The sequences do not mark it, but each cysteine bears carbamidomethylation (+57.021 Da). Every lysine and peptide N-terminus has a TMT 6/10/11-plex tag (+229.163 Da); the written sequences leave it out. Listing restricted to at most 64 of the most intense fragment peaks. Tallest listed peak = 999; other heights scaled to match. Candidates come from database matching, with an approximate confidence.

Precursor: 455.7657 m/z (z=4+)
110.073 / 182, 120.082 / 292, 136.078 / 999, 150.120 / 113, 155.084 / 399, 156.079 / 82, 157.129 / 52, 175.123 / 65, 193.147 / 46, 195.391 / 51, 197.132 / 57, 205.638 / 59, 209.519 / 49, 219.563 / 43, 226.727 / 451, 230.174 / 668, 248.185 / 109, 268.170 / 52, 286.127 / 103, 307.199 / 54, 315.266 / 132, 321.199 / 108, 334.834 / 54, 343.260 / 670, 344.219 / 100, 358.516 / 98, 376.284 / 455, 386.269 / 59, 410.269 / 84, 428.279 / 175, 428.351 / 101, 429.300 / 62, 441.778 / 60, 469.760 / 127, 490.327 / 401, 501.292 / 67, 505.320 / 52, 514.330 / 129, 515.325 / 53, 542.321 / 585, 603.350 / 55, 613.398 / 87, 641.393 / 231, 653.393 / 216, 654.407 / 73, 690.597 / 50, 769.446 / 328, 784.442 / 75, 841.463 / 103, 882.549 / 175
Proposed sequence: PTNVQLPGMYNK
Match probability: 99%
PTMs: only the fixed ones
Monoisotopic mass: 1819.0068 Da
Mass error: +14.8 ppm
Cleavages seen: 10 of 11
Order not fixed by the main ion series: P1-T2
Peak labels: y1 at 376.28, y2 at 490.33, y3 at 653.39, y4 at 784.44, y5 at 841.46, y6 2+ at 469.76, b2 at 428.28, b3 at 542.32, b4 at 641.39, b5 at 769.45, b6 at 882.55, b2-H2O at 410.27, a3 at 514.33, a4 at 613.40, internal PG at 155.08, internal LPG at 268.17, internal PGM at 286.13, imm Y at 136.08, whole tag at 230.17, a3 13C at 515.33, y3 13C at 654.41

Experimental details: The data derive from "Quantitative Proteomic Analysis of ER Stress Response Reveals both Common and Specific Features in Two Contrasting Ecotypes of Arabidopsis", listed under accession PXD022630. The sample derives from Arabidopsis thaliana. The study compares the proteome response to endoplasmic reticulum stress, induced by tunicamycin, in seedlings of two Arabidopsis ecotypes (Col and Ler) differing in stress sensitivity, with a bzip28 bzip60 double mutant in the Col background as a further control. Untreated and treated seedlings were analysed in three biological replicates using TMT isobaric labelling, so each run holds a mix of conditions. Sample details: material: whole seedlings. Peptides were generated by digestion with trypsin. Acquisition: HCD on Q Exactive.